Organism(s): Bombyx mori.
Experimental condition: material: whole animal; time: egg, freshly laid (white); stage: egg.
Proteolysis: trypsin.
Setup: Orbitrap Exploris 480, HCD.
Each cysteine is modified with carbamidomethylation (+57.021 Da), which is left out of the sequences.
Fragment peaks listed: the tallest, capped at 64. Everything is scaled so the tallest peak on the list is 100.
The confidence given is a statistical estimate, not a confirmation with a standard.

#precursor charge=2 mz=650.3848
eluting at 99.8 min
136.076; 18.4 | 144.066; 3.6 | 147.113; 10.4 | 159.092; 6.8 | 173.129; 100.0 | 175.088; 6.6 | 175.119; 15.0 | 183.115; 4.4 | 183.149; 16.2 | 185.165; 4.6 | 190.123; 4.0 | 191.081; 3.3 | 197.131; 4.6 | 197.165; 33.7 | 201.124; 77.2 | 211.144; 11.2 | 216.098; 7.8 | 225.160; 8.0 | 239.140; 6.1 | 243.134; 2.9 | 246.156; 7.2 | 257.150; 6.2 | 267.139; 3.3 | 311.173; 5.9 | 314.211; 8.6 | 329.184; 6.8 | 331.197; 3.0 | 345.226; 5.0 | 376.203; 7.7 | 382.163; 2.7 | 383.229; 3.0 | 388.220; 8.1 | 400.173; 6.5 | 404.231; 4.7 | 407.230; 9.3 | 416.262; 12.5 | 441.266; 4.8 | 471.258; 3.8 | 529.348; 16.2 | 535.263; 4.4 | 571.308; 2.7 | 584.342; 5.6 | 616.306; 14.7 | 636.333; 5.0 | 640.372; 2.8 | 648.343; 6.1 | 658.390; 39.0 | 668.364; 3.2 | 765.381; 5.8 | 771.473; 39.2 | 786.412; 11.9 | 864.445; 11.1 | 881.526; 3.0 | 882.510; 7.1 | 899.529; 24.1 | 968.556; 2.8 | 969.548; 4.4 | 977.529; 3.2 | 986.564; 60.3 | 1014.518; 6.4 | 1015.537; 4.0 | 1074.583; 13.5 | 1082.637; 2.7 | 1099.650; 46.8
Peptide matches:
1) TVLSQIEIAVAR: 0.99
PTMs: none
Formula: C57H102N16O18
Intensity explained: 63%
Measured neutral mass: 1298.755 Da
Order not fixed by the main ion series: T1-V2
Assigned peaks:
- y1, 175.119
- y2, 246.156
- y3, 345.226
- y4, 416.262
- y5, 529.348
- y6, 658.390
- y7, 771.473
- y8, 899.529
- y9, 986.564
- y10, 1099.650
- b2, 201.124
- b3, 314.211
- y6-H2O, 640.372
- y8-H2O, 881.526
- y8-NH3, 882.510
- y8-H2O^2, 441.266
- y9-H2O, 968.556
- y9-NH3, 969.548
- b2-H2O, 183.115
- b4-H2O, 383.229
- a2, 173.129
- SQ internal, 216.098
- IE internal, 243.134
- LSQ-H2O internal, 311.173
- LSQ internal, 329.184